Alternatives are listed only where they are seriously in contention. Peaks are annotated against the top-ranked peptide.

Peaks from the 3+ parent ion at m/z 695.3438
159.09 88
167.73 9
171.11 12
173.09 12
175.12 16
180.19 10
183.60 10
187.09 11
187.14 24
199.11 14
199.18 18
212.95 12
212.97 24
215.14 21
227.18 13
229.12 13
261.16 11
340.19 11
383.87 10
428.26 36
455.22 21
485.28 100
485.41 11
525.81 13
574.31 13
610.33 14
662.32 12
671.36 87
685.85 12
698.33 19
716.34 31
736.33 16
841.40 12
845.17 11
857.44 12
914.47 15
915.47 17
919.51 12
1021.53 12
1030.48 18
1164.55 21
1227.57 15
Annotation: 175.12: y1+; 428.26: y4+; 485.28: y5+; 671.36: y6+; 857.44: y7+; 914.47: y8+; 187.09: b3++; 716.34: b6+; 1227.57: b11+; 698.33: b6-H2O+; 187.14: internal-TL-CO; 215.14: internal-TL; 455.22: internal-PLED; 159.09: W immonium; 915.47: y8+ 13C
Best candidate: DKEETLPLEDGWWGPGVR
Probability correct: 0.90
Other contenders: none found
Modifications: none | Monoisotopic mass: 2083.0011 Da | Mass error: +4.1 ppm | Matched intensity: 59% | Bond coverage: 8 of 17 | Protein's organism: Bos taurus | Observed mass: 2083.010 Da | Residues whose order the peaks leave open: D1-E3, E4-L6, P7-D10, P15-V17

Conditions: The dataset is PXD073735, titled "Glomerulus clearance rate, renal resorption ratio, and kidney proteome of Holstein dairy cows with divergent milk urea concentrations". In terms of species, the sample is from Bos taurus. Conditions of this sample: strain: German Holstein; material: kidney cortex and medulla; medium: total mixed ration, 15% crude protein. Proteins were digested with trypsin. Tandem mass spectra were obtained on Q Exactive HF.